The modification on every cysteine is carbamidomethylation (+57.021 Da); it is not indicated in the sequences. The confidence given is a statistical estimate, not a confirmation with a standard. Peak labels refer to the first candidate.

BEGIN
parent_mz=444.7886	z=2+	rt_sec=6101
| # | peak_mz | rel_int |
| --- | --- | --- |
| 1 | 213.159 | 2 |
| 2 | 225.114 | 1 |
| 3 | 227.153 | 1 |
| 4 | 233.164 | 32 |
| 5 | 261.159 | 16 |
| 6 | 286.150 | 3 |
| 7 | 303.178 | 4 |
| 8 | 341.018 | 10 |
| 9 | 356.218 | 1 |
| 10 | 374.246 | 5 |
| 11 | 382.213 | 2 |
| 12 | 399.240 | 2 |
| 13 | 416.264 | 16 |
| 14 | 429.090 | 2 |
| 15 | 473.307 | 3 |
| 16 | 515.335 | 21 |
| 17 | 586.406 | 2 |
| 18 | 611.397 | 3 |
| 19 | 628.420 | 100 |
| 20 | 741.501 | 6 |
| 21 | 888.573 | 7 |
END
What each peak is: internal IV (213.159) | a2 (233.164) | b2 (261.159) | y2-NH3 (286.150) | y2 (303.178) | b3 (374.246) | y4 (515.335) | b5 (586.406) | y5-NH3 (611.397) | y5 (628.420) | y6 (741.501) | p (888.573)
Peptide: FLIIVQR
Probability correct: 0.75
Alternative assignments: FLIVIQR, 0.20
These differ by one swap of neighbours.
Measured neutral mass: 887.563 Da

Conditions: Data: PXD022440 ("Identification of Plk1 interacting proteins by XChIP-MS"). Organism of origin: Xenopus laevis. The study asks which chromatin-bound and nuclear proteins interact with Polo-like kinase 1 during unperturbed DNA replication in Xenopus egg extracts. Sperm nuclei replicated in extract for 15 or 60 minutes were cross-linked, their chromatin was sheared, and it was immunoprecipitated with anti-Plk1 or pre-immune control serum before shotgun proteomics. The digesting enzyme was trypsin. The mass spectrometer used for acquisition was TripleTOF 4600.